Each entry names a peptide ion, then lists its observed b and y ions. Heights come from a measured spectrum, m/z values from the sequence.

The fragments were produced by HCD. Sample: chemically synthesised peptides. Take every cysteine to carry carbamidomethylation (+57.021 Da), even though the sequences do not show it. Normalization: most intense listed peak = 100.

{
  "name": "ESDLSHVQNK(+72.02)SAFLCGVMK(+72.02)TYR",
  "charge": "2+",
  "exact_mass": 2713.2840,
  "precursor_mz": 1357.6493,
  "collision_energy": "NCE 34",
  "ions": [[175.119, 100, "y(1)"], [338.182, 4, "y(2)"], [669.284, 7, "b(6)"], [768.352, 6, "b(7)"], [770.387, 4, "y(5)"], [926.476, 4, "y(7)"]]
}

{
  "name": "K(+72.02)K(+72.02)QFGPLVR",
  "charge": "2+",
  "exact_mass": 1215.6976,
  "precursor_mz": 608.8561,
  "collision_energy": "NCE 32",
  "ions": [[175.119, 100, "y(1)"], [271.176, 3, "y(5)++"], [274.187, 13, "y(2)"], [387.271, 5, "y(3)"], [401.239, 37, "b(2)"], [484.324, 13, "y(4)"], [508.798, 7, "y(8)++"], [541.346, 49, "y(5)"], [676.366, 39, "b(4)"], [688.414, 68, "y(6)"], [816.473, 100, "y(7)"], [830.441, 1, "b(6)"], [1016.589, 35, "y(8)"]]
}

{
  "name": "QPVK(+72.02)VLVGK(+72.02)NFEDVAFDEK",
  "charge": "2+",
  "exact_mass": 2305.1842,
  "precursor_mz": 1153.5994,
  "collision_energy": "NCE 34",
  "ions": [[147.113, 17, "y(1)"], [226.119, 9, "b(2)"], [276.155, 50, "y(2)"], [325.187, 100, "b(3)"], [391.182, 37, "y(3)"], [525.303, 19, "b(4)"], [538.251, 50, "y(4)"], [609.288, 94, "y(5)"], [624.372, 17, "b(5)"], [708.356, 51, "y(6)"], [737.456, 16, "b(6)"], [823.383, 40, "y(7)"], [836.524, 12, "b(7)"], [952.426, 22, "y(8)"], [1093.662, 3, "b(9)"], [1099.494, 21, "y(9)"], [1213.537, 36, "y(10)"], [1413.653, 17, "y(11)"], [1470.675, 82, "y(12)"], [1569.743, 34, "y(13)"], [1682.827, 31, "y(14)"], [1781.896, 14, "y(15)"], [1982.012, 5, "y(16)"]]
}